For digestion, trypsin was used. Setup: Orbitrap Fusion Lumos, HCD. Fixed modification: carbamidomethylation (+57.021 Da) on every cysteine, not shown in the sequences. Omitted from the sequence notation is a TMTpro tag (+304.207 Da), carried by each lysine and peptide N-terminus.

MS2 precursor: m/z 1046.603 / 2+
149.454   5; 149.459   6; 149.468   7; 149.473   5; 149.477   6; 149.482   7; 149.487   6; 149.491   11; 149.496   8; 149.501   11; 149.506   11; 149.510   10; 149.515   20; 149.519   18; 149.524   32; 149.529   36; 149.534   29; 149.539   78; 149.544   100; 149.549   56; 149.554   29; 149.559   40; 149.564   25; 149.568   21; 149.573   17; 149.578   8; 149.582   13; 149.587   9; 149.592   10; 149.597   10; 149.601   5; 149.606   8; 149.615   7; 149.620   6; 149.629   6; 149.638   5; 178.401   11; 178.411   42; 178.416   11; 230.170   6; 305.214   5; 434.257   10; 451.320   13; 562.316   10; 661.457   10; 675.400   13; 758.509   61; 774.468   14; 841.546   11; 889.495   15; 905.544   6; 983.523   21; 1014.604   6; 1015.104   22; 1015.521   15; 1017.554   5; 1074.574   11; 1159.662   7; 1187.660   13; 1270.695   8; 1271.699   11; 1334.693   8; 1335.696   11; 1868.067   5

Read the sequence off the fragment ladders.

A precursor at m/z 1046.603 with charge 2+ means a neutral mass of 2091.191 Da.

From the C-terminus, the y series, with water plus one proton (19.018) as its origin:
y1 451.320: +432.302 = K(+304.21)
y3 661.457: +210.137 = a gap that could be L/I + P
y4 758.509: +97.052 = P
y5 905.544: +147.035 = M(+15.99)
From the final y ion to the whole peptide (MH+): 1186.65 = residues left unassigned

The b ions, taken from the N-terminus, build up from a proton (1.007):
b1 434.257: +433.250 = E with the terminal +304.21
b2 562.316: +128.059 = Q
b3 675.400: +113.084 = L/I
b4 774.468: +99.068 = V
b5 889.495: +115.027 = D
b6 1017.554: +128.059 = Q
b7 1074.574: +57.020 = G
b8 1187.660: +113.086 = L/I
b9 1334.693: +147.033 = M(+15.99)

From these steps alone: EQLVDQGLM[Oxidation]P(210.137 Da)K. I and L are not distinguished.

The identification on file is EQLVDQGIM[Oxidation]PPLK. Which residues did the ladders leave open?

PL accounts for the 210.137 gap (calc. 210.137).
The whole peptide comes to 2091.190 Da, against 2091.191 measured.

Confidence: firm
What each peak is: tag ion at 305.214 | b1 at 434.257 | y1 at 451.320 | b2 at 562.316 | y3 at 661.457 | b3 at 675.400 | y4 at 758.509 | b4 at 774.468 | y5-CH4SO at 841.546 | b5 at 889.495 | y5 at 905.544 | precursor-CH4SO++ at 1014.604 | b6 at 1017.554 | b7 at 1074.574 | a8 at 1159.662 | b8 at 1187.660 | b9-CH4SO at 1270.695 | b9-CH4SO isotope at 1271.699 | b9 at 1334.693 | b9 isotope at 1335.696